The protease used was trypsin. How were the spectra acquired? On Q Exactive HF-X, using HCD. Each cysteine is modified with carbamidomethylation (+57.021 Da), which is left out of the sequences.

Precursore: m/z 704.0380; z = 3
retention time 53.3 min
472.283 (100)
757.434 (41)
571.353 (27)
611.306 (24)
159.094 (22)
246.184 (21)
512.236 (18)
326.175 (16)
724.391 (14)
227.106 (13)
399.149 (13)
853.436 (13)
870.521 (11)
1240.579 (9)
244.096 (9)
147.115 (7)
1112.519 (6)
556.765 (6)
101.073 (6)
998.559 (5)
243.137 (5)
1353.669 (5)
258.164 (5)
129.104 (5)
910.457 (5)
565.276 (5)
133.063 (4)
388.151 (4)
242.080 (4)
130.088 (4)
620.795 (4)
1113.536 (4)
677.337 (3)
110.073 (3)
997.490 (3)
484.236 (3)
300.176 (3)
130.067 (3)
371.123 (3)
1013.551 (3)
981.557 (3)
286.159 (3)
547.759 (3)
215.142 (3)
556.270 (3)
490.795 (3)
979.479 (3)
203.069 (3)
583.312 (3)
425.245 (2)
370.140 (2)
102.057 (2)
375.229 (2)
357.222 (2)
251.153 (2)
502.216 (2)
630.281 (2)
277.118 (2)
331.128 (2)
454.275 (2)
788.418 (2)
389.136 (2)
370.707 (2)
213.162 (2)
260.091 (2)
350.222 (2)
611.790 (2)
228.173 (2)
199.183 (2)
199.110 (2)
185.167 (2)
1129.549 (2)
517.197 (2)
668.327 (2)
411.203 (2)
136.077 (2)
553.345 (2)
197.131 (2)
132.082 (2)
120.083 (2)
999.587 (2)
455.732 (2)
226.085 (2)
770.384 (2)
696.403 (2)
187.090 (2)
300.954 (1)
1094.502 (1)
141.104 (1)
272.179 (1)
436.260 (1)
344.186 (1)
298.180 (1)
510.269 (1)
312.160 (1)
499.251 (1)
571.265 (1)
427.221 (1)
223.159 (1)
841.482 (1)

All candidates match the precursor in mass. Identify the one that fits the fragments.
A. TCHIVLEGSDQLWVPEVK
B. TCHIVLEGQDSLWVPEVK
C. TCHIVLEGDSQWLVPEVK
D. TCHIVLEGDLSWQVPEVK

Answer: A
Matched fragment ions of the b and y series: 23 for A, 19 for B, 19 for C and 13 for D.

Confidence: high
Explained peaks:
- 101.073: immonium Q
- 102.057: immonium E
- 110.073: immonium H
- 129.104: y1-H2O
- 130.088: y1-NH3
- 147.115: y1
- 159.094: immonium W
- 185.167: int(IV-CO)
- 197.131: int(VP)
- 199.110: int(PE-CO)
- 203.069: int(SD)
- 213.162: int(IV)
- 215.142: int(LE-CO)
- 223.159: int(HI-CO)
- 227.106: int(PE)
- 228.173: y2-H2O
- 242.080: int(GSD-H2O)
- 243.137: int(LE)
- 244.096: int(DQ)
- 246.184: y2
- 251.153: int(HI)
- 258.164: int(WV-CO)
- 260.091: int(GSD)
- 272.179: int(LW-CO)
- 286.159: int(WV)
- 300.176: int(LW)
- 326.175: int(VPE)
- 331.128: int(SDQ)
- 350.222: int(HIV)
- 370.707: y6-NH3(2+)
- 375.229: y3
- 388.151: int(GSDQ)
- 389.136: int(EGSD)
- 399.149: b3
- 425.245: int(VPEV)
- 427.221: b7(2+)
- 454.275: y4-H2O
- 455.732: b8(2+)
- 472.283: y4
- 499.251: b9(2+)
- 512.236: b4
- 547.759: b10-H2O(2+)
- 553.345: y5-H2O
- 556.765: b10(2+)
- 571.353: y5
- 583.312: a5
- 611.306: b5
- 611.790: b11-H2O(2+)
- 620.795: b11(2+)
- 668.327: b12-H2O(2+)
- 677.337: b12(2+)
- 724.391: b6
- 757.434: y6
- 770.384: b13(2+)
- 853.436: b7
- 870.521: y7
- 910.457: b8
- 979.479: b9-H2O
- 981.557: y8-NH3
- 997.490: b9
- 1094.502: b10-H2O
- 1112.519: b10
- 1240.579: b11
- 1353.669: b12